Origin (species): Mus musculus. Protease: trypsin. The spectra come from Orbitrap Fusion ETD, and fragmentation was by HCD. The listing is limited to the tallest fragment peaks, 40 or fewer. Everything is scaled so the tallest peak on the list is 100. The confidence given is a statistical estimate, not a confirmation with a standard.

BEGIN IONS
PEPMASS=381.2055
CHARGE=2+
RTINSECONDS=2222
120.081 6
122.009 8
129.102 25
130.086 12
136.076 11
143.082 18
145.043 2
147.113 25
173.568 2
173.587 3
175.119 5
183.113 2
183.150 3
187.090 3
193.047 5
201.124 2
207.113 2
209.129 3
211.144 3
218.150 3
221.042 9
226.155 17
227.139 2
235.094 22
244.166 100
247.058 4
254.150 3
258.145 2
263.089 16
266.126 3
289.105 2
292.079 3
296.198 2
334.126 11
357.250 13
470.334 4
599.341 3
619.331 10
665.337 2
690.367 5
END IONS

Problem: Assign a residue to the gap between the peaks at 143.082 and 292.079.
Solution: The gap amounts to 148.997; the matching residue is cysteine (C) with methylthio (MMTS) blocking at residue mass 148.997.

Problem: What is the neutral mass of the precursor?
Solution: 760.396 Da; that is (m/z − 1.00728) times 2.

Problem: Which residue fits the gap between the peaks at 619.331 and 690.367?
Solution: It works out to 71.036, which fits alanine (A) (residue mass 71.037).

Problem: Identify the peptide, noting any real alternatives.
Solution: AAC[Methylthio]LLPK
Assignment confidence: 99%

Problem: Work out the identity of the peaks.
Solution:
| m/z | ion |
|---|---|
| 244.17 | y2 |
| 147.11 | y1 |
| 129.10 | y1-18 |
| 235.09 | internal-C[Methylthio]L-28 |
| 143.08 | b2 |
| 226.16 | y2-18 |
| 263.09 | internal-C[Methylthio]L |
| 357.25 | y3 |
| 130.09 | y1-17 |
| 334.13 | internal-AC[Methylthio]L |
| 619.33 | y5 |
| 221.04 | internal-AC[Methylthio] |
| 690.37 | y6 |
| 193.05 | internal-AC[Methylthio]-28 |
| 470.33 | y4 |
| 292.08 | b3 |
| 211.14 | internal-LP |
| 183.15 | internal-LP-28 |
| 227.14 | y2-17 |

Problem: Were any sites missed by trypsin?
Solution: Zero missed sites.

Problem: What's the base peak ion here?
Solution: The annotation at m/z 244.166 is y2, which stands for the last 2 residues (PK), charge 1+.

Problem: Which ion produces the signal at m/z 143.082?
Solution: It is b2 at m/z 143.082: the first 2 residues (AA), charge 1+.

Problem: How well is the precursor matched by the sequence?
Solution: -1.5 ppm, based on a calculated m/z of 381.2061.